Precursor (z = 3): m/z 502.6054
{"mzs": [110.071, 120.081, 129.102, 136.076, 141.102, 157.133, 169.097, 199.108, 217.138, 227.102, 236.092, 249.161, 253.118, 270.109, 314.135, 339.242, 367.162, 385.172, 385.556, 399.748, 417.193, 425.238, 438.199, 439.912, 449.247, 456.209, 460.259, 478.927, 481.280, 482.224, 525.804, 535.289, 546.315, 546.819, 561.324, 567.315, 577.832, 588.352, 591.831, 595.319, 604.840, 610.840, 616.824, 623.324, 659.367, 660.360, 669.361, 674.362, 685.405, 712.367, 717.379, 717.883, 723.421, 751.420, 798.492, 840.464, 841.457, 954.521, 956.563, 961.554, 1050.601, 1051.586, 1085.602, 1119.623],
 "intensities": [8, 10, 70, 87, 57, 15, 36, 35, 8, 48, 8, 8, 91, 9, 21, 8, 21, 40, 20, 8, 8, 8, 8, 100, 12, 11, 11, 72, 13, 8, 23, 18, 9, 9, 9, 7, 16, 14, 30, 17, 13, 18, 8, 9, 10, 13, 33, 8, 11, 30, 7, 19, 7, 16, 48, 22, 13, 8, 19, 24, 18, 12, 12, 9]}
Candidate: APESAPLKSKMIYA
How sure: 99%
Other contenders: none
Chemical formula: C68H112N16O20S | Calculated monoisotopic mass: 1504.7960 Da | Precursor error: -1.0 ppm | Bond coverage: 8 of 13 | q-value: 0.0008 | Precursor neutral mass: 1504.794 Da
Labelled peaks:
  136.076 imm Y
  141.102 a2
  169.097 b2
  253.118 y2
  314.135 internal PES
  339.242 internal PLK
  367.162 b4-H2O
  385.172 b4
  438.199 b5-H2O
  456.209 b5
  460.259 internal SKMI
  478.927 y13³⁺
  482.224 internal PESAP
  525.804 y9²⁺
  561.324 y10²⁺
  604.840 y11²⁺
  660.360 y12-H2O²⁺
  669.361 y12²⁺
  685.405 internal PLKSKM
  712.367 y6
  717.883 y13²⁺
  840.464 y7
  1050.601 y9

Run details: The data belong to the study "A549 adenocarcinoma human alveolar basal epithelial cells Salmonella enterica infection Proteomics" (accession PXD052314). The study covers Escherichia coli and Homo sapiens. The experiment did not involve protease digestion of the sample. These are HCD spectra acquired on Orbitrap Exploris 480.